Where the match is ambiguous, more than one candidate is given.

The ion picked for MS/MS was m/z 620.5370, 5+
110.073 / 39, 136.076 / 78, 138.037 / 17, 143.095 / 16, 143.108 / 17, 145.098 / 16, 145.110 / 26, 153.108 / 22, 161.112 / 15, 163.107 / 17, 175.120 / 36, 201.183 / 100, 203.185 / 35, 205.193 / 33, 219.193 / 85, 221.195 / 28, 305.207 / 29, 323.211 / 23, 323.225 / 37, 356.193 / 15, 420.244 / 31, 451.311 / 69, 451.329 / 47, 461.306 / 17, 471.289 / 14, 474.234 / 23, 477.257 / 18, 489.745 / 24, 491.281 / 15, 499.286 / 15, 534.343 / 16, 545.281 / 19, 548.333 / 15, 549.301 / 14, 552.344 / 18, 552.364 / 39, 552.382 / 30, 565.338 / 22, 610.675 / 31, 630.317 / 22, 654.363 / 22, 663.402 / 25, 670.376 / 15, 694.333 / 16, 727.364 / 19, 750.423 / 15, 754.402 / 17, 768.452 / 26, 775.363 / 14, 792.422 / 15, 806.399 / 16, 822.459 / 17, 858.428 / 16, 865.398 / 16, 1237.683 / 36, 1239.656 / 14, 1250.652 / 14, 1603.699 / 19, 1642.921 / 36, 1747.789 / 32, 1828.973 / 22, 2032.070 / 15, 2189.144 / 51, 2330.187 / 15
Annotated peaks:
mz,ion
420.244,b1
451.311,y1
552.364,y2
610.675,b8+++
654.363,b9+++
663.402,y3-H2O
750.423,y4-H2O
768.452,y4
822.459,b6++
2189.144,b11
Candidate: [+304.2054]-DK[+304.2054]K[+304.2054]DEN[+0.9840]GEMVEAASETK[+304.2054]
Match confidence: 85%
Could also be: [+304.2054]-DK[+304.2054]K[+304.2054]DENGEMVEAASETK[+304.2054] at M+1 (5%)
A deamidated peptide is hard to tell from a heavier isotope of the unmodified one.
Mass error: -1.2 ppm | Explained intensity: 19% | Backbone bonds with an ion: 8 of 16 | Neutral mass: 3097.649 Da

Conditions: Sample origin: Arachis hypogaea. Sample details: run type: fraction series; material: shell; extract: high-pH reversed-phase peptide fraction; itraq channels: mixed treatment conditions. Enzyme: trypsin. Instrument | TripleTOF 5600.